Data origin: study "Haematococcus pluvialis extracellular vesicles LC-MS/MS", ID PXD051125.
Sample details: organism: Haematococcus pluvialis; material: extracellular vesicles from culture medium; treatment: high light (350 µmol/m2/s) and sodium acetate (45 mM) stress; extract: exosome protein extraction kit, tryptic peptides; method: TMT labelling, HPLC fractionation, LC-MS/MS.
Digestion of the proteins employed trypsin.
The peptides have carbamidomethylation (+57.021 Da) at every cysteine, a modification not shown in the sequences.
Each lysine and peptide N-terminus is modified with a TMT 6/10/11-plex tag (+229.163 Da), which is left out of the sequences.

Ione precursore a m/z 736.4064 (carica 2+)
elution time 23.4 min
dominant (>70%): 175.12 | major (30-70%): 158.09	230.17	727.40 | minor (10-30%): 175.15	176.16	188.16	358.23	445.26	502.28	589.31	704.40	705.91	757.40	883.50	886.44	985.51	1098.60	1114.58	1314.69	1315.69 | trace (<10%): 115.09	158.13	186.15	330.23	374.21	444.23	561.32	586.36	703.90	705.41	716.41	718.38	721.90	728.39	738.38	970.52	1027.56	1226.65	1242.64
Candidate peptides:
* QSGSPAEVLQAR (99%)
Modifications: only the fixed ones
Elemental formula: C59[13C]4H107N18[15N]O21
Precursor mass error: -0.7 ppm
Matched intensity: 72%
Bond coverage: 10 of 11
Neutral mass: 1470.798 Da
Stretches of unproven order: P5-A6
Interpreted peaks: y1 (175.12), y3 (374.21), y5 (586.36), y8 (883.50), y9 (970.52), y10 (1027.56), y11 (1114.58), b1 (358.23), b2 (445.26), b3 (502.28), b4 (589.31), b6 (757.40), b7 (886.44), b8 (985.51), b9 (1098.60), b10 (1226.65), y1-NH3 (158.09), a1 (330.23), a4 (561.32), precursor-H2O++ (727.40), tag ion (230.17)